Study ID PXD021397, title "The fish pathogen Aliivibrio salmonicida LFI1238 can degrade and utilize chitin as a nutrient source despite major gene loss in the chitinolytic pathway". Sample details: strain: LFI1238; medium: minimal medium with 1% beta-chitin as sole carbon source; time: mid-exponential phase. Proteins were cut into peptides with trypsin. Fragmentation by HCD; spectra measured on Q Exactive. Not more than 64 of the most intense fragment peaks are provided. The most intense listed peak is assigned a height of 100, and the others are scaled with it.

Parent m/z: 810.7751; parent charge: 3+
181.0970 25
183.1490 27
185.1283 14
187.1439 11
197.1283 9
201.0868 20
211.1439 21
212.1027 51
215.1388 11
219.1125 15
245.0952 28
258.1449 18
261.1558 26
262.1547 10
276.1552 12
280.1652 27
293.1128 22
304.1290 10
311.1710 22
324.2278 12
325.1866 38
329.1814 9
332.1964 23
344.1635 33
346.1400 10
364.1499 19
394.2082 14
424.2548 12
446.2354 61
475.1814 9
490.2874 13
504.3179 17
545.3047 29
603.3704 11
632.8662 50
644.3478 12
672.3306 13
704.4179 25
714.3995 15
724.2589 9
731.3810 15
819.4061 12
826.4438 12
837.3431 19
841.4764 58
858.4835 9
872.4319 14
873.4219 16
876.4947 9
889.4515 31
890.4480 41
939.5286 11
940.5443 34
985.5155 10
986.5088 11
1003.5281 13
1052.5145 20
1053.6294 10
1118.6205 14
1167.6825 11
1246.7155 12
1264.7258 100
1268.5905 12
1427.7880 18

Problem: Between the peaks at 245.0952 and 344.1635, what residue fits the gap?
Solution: The observed gap, 99.0683, agrees with the residue mass of valine (V), 99.0684.

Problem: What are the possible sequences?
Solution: M(+15.99)PVNTLFALYPNLVHTLTLEK (99%)

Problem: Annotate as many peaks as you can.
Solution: 276.16 is y2, 490.29 is y4, 603.37 is y5, 704.42 is y6, 841.48 is y7, 940.54 is y8, 1053.63 is y9, 1167.68 is y10, 1264.73 is y11, 632.87 is y11²⁺, 1427.79 is y12, 714.40 is y12²⁺, 245.10 is b2, 344.16 is b3, 819.41 is b7, 890.45 is b8, 1003.53 is b9, 258.14 is y2-H2O, 1246.72 is y11-H2O, 181.10 is b2-CH4SO, 280.17 is b3-CH4SO, 394.21 is b4-CH4SO, 826.44 is b8-CH4SO, 872.43 is b8-H2O, 873.42 is b8-NH3, 939.53 is b9-CH4SO, 985.52 is b9-H2O, 986.51 is b9-NH3, 185.13 is internal AL, 187.14 is internal TL-CO, 197.13 is internal PV, 212.10 is internal PN, 215.14 is internal TL, 219.11 is internal FA, 311.17 is internal PVN, 325.19 is internal PNL, 329.18 is internal NTL, 332.20 is internal LFA, 424.25 is internal PNLV
Further peaks fit a co-eluting peptide: EAYEAC(+57.02)LPILSEYGTWVGQNK, 3+, precursor 810.06. Ions: 201.09 is b2, 261.16 is y2, 364.15 is b3, 446.24 is y4, 545.30 is y5, 724.26 is b6, 731.38 is y6, 837.34 is b7, 889.45 is y8, 1052.51 is y9, 1268.59 is y11